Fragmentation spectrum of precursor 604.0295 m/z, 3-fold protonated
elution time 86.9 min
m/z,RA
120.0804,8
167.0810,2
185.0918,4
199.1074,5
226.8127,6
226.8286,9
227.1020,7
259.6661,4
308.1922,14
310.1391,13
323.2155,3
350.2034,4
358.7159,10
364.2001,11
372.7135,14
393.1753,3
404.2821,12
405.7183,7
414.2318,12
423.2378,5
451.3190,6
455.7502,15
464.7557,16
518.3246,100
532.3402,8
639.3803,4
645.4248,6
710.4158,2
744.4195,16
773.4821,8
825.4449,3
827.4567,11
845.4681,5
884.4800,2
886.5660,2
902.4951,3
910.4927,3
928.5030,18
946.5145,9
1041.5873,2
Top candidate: (tmtpro)-NIIQLVDAGMK(tmtpro)
Assignment confidence: strong
Mods: a TMTpro tag on the N-terminus and a TMTpro tag on K11; Mass error: -0.7 ppm; Bonds covered: 8 of 10
Peak assignments:
ion	m/z
y(1)+	451.3190
b(2)+	532.3402
y(3)+	639.3803
b(3)+	645.4248
y(4)+	710.4158
b(4)+	773.4821
y(5)+	825.4449
b(5)+	886.5660

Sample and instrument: Proteins were digested with trypsin. Recorded on Orbitrap Fusion Lumos.